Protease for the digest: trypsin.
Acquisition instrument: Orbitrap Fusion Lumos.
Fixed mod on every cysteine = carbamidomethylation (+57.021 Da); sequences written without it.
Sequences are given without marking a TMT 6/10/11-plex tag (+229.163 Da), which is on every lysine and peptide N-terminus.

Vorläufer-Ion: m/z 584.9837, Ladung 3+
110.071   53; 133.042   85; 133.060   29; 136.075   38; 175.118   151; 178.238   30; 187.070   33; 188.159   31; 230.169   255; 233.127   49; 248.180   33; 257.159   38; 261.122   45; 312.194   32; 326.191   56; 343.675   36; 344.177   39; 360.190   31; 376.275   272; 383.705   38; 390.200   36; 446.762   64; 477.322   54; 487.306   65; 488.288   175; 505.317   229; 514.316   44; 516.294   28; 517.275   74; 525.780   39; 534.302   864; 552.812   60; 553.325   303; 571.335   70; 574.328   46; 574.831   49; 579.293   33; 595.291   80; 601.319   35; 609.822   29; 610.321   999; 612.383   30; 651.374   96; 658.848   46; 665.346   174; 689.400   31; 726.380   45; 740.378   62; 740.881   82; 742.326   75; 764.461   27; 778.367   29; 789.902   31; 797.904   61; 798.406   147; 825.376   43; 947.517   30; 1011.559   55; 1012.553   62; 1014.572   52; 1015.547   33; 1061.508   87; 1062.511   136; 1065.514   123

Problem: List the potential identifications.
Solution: CLKDEDPYVR, probability 99%

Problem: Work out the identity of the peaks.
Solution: b6++ at 610.32 | y4 at 534.30 | whole tag at 230.17 | b4++ at 488.29 | y1 at 175.12 | imm. C(cam) at 133.04 | b8++ 13C at 740.88 | y4-NH3 at 517.28 | b8++ at 740.38 | b5++ at 552.81 | internal PY-CO at 233.13 | b7++ at 658.85 | internal PY at 261.12 | imm. Y at 136.08 | y2-NH3 at 257.16 | b1 at 390.20 | b6-H2O++ at 601.32 | internal PYV at 360.19 | y6 at 778.37 | y4-H2O at 516.29

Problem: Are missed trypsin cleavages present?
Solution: It contains 1, located after K3.